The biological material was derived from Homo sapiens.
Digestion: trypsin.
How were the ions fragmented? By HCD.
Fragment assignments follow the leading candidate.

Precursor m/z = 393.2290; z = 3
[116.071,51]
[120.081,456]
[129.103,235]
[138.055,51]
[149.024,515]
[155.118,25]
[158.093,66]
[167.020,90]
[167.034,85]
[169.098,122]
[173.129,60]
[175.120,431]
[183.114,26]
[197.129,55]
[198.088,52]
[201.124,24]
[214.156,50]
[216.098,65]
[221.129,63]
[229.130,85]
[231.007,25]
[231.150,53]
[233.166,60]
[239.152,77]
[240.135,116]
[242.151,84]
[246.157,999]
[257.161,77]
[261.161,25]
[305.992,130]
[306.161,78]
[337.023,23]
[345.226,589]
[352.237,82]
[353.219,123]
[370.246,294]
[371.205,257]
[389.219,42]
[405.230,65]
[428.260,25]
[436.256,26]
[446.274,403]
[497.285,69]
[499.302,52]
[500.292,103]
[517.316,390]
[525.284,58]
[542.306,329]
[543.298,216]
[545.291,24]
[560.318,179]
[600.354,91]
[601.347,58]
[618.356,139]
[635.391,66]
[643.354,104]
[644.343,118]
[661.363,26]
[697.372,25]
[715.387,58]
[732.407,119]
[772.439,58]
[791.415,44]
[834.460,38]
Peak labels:
120.081	immonium F
158.093	y1-NH3
173.129	TV-CO internal
175.120	y1
183.114	TV-H2O internal
198.088	TN-H2O internal
201.124	TV internal
214.156	QI-CO internal
216.098	TN internal
229.130	y2-NH3
233.166	IF-CO internal
239.152	b2-H2O
240.135	b2-NH3
242.151	QI internal
246.157	y2
257.161	b2
261.161	IF internal
345.226	y3
352.237	b3-H2O
353.219	b3-NH3
370.246	b3
389.219	QIF internal
428.260	y4-H2O
446.274	y4
499.302	b4-H2O
500.292	b4-NH3
517.316	b4
542.306	y5-H2O
560.318	y5
600.354	b5-H2O
643.354	y6-H2O
644.343	y6-NH3
661.363	y6
715.387	b6-NH3
732.407	b6
791.415	y7-NH3
Peptide call: KQIFTNTVAR [firm]
Mods: none; Calculated mass: 1176.6615 Da; Bond coverage: 8 of 9; Protein: A-kinase anchor protein 11 (AKAP11, Q9UKA4); Taxon: Homo sapiens; Precursor neutral mass: 1176.665 Da; Order not shown by the fragments: K1-Q2